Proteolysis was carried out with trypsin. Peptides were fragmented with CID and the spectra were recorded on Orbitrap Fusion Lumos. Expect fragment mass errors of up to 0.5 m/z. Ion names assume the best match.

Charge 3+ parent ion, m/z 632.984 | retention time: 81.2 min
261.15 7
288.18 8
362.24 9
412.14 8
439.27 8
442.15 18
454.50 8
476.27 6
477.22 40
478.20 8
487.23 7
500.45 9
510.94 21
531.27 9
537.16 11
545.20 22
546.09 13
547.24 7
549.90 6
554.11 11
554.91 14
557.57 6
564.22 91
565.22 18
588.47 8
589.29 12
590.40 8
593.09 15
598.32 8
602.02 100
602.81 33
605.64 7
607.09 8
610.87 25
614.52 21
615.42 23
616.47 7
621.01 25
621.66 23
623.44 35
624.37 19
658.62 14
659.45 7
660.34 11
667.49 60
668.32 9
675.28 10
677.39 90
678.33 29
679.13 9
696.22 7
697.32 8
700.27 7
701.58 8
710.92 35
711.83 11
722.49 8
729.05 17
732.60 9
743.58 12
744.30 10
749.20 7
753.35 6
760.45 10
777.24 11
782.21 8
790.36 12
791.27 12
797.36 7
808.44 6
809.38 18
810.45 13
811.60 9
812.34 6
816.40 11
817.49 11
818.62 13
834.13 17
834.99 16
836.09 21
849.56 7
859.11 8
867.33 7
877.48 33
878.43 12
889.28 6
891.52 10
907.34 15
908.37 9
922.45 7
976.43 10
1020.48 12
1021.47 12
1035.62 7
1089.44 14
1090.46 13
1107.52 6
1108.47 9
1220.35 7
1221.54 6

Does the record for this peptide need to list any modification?
No reportable modification.

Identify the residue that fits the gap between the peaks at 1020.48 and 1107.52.
Difference 87.04, in line with serine (S) (residue mass 87.03).

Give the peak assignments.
{"y3": 362.24, "y4": 477.22, "y5": 564.22, "y6": 677.39, "y7": 790.36, "y8": 877.48, "y8^2+": 439.27, "y10^2+": 589.29, "b7": 907.34, "b8": 1020.48, "b8^2+": 510.94, "b9": 1107.52, "b10^2+": 610.87, "b11^2+": 667.49, "b12^2+": 710.92, "y6-17": 660.34, "y11-18^2+": 623.44, "b10-18^2+": 602.02, "y4 isotope": 478.20, "y5 isotope": 565.22, "y6 isotope": 678.33, "y8 isotope": 878.43, "b7 isotope": 908.37}

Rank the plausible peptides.
FTQEQSWLSLISDSQK
Confidence: very strong, 99%